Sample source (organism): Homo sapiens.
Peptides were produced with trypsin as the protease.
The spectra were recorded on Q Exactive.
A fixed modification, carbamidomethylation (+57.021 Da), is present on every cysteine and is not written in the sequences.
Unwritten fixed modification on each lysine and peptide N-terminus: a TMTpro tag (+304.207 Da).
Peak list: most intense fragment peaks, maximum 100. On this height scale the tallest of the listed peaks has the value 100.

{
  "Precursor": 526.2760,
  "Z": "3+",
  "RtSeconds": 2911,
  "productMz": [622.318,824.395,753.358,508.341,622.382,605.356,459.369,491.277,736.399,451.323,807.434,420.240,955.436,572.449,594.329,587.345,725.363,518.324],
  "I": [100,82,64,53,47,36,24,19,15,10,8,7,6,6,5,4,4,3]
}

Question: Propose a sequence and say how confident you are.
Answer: DAMMAMNGK
Match probability: 0.99
Runners-up: none in contention

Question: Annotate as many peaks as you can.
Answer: 622.318 (b_3), 824.395 (b_5), 753.358 (b_4), 508.341 (y_2), 622.382 (y_3), 605.356 (y_3-NH3), 491.277 (b_2), 736.399 (y_4-NH3), 451.323 (y_1), 807.434 (y_5-NH3), 420.240 (b_1), 955.436 (b_6), 594.329 (a_3), 725.363 (a_4)

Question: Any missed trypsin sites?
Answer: No missed cleavages.

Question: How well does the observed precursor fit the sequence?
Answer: Against the calculated m/z of 526.2762, the error is -0.4 ppm.

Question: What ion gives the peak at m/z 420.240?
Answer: What appears at m/z 420.240 is b_1, namely the first residue (D), charge 1+.